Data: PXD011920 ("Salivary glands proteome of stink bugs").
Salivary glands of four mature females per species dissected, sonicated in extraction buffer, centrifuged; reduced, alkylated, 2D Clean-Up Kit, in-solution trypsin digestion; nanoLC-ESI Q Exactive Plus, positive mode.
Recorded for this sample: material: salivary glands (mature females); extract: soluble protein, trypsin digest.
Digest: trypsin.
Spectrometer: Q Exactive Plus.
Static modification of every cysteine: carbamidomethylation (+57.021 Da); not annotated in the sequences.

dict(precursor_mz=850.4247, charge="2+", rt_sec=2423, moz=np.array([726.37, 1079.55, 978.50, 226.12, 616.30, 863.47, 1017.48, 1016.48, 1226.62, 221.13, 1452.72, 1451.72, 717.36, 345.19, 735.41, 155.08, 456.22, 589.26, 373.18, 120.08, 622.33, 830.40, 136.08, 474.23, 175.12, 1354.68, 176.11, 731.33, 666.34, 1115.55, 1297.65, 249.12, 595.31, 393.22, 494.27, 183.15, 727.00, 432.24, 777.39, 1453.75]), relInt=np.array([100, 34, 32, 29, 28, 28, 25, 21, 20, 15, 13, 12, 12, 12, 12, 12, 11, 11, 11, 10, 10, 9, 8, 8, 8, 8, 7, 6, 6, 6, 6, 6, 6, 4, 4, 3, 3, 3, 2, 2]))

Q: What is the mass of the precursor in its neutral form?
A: M = (m/z − 1.00728) × 2 = 1698.835 Da.

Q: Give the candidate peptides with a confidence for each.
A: FTPGAFTN(+0.98)QIQTAFR (99%)

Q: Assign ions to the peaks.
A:
imm. F: 120.08
int. PG: 155.08
y1: 175.12
a2: 221.13
int. PGA: 226.12
b2: 249.12
int. PGAF: 373.18
y3: 393.22
y7(2+): 432.24
b5-H2O: 456.22
b5: 474.23
y4: 494.27
int. PGAFTN(+0.98): 589.26
y5: 622.33
y13-H2O(2+): 717.36
y13(2+): 726.37
y6: 735.41
y7: 863.47
y8: 978.50
y9: 1079.55
y10: 1226.62
y11: 1297.65
y12: 1354.68
y13: 1451.72
y13 13C: 1452.72

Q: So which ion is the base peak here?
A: The peak at m/z 726.37 is assigned to y13(2+), which represents the last 13 residues (PGAFTNQIQTAFR), charge 2+.

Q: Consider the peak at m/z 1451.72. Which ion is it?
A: m/z 1451.72 corresponds to y13, i.e. the last 13 residues (PGAFTNQIQTAFR), charge 1+.